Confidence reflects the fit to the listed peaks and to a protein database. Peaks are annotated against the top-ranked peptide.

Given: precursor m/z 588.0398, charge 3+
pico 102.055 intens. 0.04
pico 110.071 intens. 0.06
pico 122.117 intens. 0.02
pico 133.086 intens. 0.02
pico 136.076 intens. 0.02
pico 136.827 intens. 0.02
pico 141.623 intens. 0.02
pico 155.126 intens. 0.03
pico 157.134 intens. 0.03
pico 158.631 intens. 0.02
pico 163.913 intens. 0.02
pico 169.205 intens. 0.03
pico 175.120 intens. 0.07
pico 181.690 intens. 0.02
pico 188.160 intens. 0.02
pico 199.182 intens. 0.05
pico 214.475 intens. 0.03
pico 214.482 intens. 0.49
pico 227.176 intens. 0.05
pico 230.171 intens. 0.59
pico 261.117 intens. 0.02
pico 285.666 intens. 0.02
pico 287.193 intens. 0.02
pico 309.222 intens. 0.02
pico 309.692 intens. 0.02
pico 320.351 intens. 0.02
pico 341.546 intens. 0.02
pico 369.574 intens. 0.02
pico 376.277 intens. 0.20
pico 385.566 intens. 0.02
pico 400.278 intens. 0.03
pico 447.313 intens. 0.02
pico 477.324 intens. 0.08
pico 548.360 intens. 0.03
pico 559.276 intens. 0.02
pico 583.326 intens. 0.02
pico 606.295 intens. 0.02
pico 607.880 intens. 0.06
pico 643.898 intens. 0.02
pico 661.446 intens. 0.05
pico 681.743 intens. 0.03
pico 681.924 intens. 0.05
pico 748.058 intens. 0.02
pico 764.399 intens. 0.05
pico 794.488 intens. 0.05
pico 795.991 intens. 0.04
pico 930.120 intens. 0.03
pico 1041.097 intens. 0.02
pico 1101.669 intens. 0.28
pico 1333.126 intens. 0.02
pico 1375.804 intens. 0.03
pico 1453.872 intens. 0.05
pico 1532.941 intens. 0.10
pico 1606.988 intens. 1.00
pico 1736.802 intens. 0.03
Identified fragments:
mz,ion
230.171,tag ion
1101.669,b6+
376.277,y1+
477.324,y2+
607.880,b7++
661.446,y4+
681.924,y8++
548.360,y3+
400.278,b2+
287.193,b1+
ID: [TMT6plex]-GLTQK[TMT6plex]DLATK[TMT6plex] (99%)
Molecular formula: C70[13C]12H143N16[15N]3O22
Precursor mass error: +0.4 ppm
Cleavages seen: 6 of 9
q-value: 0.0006

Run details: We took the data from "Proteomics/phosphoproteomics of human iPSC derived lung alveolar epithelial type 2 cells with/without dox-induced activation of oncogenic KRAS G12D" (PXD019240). organism=Homo sapiens. Conditions of this sample: strain: iPSC line with NKX2-1 GFP and SFTPC tdTomato reporters; material: iPSC-derived alveolar epithelial type 2 cells; genotype: doxycycline-inducible KRAS G12D in AAVS1; extract: whole proteome; tmt mix: doxycycline vs vehicle. The enzyme used for digestion was trypsin. The experiment used Q Exactive HF-X as its mass spectrometer. Multiply charged fragments may be listed at their singly charged m/z, since the data were charge-deconvoluted.